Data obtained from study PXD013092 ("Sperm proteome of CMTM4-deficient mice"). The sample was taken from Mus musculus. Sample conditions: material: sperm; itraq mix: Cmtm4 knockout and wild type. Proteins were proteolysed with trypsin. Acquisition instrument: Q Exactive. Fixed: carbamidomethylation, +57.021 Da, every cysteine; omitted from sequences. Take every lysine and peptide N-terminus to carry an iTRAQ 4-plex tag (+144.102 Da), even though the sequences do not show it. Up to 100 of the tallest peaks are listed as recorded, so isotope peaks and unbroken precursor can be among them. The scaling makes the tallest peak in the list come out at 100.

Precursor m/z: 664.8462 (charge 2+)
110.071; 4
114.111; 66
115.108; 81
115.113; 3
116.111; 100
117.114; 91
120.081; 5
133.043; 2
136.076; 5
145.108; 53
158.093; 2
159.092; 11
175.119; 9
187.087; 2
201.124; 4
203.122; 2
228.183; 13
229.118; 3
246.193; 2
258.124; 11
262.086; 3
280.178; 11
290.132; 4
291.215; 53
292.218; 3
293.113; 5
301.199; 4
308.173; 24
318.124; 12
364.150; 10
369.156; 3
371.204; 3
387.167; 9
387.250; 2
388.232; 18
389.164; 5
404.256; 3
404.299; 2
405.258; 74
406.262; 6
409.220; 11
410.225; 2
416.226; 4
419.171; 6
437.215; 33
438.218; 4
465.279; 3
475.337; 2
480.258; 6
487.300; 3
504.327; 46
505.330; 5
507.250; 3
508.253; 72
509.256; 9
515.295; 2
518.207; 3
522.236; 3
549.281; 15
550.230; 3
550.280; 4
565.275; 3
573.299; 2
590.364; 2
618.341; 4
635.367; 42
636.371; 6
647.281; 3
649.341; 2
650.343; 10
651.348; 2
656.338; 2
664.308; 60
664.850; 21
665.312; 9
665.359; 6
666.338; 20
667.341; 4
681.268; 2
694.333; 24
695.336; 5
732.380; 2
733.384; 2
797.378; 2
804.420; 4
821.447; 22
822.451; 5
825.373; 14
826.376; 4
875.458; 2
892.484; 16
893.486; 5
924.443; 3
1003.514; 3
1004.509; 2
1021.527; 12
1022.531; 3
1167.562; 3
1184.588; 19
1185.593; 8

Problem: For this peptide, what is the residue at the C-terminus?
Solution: Lysine, symbol K.

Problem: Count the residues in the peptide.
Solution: The peptide has 8 residues.

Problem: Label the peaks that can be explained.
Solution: 114.111 -> reporter; 115.108 -> reporter; 115.113 -> reporter; 116.111 -> reporter; 117.114 -> reporter; 136.076 -> immonium Y; 145.108 -> whole tag; 159.092 -> immonium W; 258.124 -> int(AW); 280.178 -> a1; 291.215 -> y1; 292.218 -> y1 M+1; 308.173 -> b1; 369.156 -> int(EAW-H2O); 387.167 -> int(EAW); 387.250 -> y2-H2O; 388.232 -> y2-NH3; 389.164 -> int(AWM); 405.258 -> y2; 406.262 -> y2 M+1; 409.220 -> a2; 410.225 -> a2 M+1; 437.215 -> b2; 438.218 -> b2 M+1; 480.258 -> a3; 487.300 -> y3-NH3; 504.327 -> y3; 505.330 -> y3 M+1; 508.253 -> b3; 509.256 -> b3 M+1; 518.207 -> int(EAWM); 618.341 -> y4-NH3; 635.367 -> y4; 636.371 -> y4 M+1; 656.338 -> precursor-NH3^2; 664.850 -> precursor^2; 666.338 -> a4; 667.341 -> a4 M+1; 694.333 -> b4; 695.336 -> b4 M+1; 797.378 -> a5; 804.420 -> y5-NH3; 821.447 -> y5; 822.451 -> y5 M+1; 825.373 -> b5; 826.376 -> b5 M+1; 875.458 -> y6-NH3; 892.484 -> y6; 893.486 -> y6 M+1; 924.443 -> b6; 1003.514 -> y7-H2O; 1004.509 -> y7-H2O M+1; 1021.527 -> y7; 1022.531 -> y7 M+1

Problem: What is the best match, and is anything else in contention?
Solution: YEAWMVNK
How sure: 0.99
Competing matches: none in contention

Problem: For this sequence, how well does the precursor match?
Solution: That is an error of -4.5 ppm, since the calculated m/z is 664.8492.

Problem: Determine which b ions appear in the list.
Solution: b1, b2, b3, b4, b5 and b6.

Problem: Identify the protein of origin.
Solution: Diazepam-binding inhibitor-like 5 (Dbil5, O09035), residues 56 to 63.